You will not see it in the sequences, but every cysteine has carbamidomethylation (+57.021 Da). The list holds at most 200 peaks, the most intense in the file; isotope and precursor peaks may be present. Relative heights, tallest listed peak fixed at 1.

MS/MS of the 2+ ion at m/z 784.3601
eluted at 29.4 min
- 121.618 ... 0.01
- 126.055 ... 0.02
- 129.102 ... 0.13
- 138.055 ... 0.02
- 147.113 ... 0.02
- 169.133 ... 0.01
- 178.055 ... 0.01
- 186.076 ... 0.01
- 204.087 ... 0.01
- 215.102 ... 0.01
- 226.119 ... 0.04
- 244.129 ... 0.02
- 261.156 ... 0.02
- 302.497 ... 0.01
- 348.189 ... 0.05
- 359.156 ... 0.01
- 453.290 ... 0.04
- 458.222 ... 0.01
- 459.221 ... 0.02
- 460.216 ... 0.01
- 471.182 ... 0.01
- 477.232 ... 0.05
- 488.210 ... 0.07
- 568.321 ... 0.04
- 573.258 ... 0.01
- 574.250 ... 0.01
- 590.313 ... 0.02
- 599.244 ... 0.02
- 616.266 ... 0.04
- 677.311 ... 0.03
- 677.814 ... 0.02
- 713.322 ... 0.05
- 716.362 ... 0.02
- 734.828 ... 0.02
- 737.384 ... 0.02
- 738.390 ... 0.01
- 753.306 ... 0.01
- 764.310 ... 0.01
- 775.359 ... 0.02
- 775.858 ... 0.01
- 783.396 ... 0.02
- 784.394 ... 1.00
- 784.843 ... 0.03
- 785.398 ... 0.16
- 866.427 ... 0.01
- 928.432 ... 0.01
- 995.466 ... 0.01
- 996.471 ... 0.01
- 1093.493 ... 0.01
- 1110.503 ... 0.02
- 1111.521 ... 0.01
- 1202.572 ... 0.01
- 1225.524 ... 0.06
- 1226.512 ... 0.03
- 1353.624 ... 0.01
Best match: VN[Deamidated]KDDEEFIESNK (0.99)
Calculated mass: 1566.7049 Da | Intensity explained: 26% | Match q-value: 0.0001 | Measured neutral mass: 1566.706 Da
Marked peaks:
129.102 → y1-H2O
147.113 → y1
215.102 → b2
244.129 → y2-NH3
261.156 → y2
348.189 → y3
359.156 → internal-N[Deamidated]KD
458.222 → b4
459.221 → y4-H2O
477.232 → y4
573.258 → b5
590.313 → y5
677.311 → y11++
677.814 → y11++ iso1
734.828 → y12++
737.384 → y6
738.390 → y6 iso1
775.359 → parent-H2O++
775.858 → parent-H2O++ iso1
866.427 → y7
995.466 → y8
996.471 → y8 iso1
1110.503 → y9
1225.524 → y10
1353.624 → y11

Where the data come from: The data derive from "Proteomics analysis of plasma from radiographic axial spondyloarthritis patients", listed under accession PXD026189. The sample was sourced from Homo sapiens. Plasma proteomics of biologic-naive axial spondyloarthritis patients before and during treatment with the TNF inhibitor adalimumab, sampled at baseline, day 3-5, week 2 and week 14. Patients were classified as responders or non-responders by ASAS20 at week 14 to find markers of treatment effect and response. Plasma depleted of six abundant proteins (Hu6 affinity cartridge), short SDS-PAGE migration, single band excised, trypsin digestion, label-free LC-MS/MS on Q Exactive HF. Protease: trypsin. Instrument of acquisition: Q Exactive HF.